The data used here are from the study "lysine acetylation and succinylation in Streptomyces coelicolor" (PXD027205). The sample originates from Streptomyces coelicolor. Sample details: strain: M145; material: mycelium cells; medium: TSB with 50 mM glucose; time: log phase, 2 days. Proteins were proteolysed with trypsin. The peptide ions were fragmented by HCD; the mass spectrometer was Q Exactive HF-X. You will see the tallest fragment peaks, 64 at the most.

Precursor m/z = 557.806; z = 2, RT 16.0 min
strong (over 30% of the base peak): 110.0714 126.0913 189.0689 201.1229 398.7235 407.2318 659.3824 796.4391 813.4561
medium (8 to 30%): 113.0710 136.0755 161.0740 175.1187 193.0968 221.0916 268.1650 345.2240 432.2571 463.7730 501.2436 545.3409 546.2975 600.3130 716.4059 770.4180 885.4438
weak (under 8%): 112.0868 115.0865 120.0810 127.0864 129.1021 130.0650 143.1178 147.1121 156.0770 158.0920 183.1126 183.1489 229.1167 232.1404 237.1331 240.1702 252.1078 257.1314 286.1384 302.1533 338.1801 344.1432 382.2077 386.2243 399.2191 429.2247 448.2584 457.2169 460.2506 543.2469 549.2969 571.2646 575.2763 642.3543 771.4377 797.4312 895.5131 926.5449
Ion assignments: y1 +R 175.1187, y2 +G 232.1404, y3 +L 345.2240, y4 +S 432.2571, y5 +N 546.2975, y6 +K[+42.0106] 716.4059, y7 +P 813.4561, y7^2+ 407.2318, y8 +L 926.5449, y8^2+ 463.7730, b2 +GM 189.0689, b3 +L 302.1533, y1-NH3 158.0920, a2 161.0740, precursor-NH3^2+ 549.2969, SL-H2O internal 183.1126, SL internal 201.1229, PK[+42.0106]-CO internal 240.1702, PK[+42.0106] internal 268.1650, PK[+42.0106]N internal 382.2077, imm(R-NH3) 112.0868, imm(K(ac)-NH3) 126.0913, imm(K(ac)) 143.1178
Best candidate: GMLPK[+42.0106]NSLGR
Match confidence: 99%
Next best: none in contention
Intensity explained: 56%
Protein's organism: Streptomyces coelicolor
Measured neutral mass: 1113.597 Da
Residues the ladder does not order: G1-M2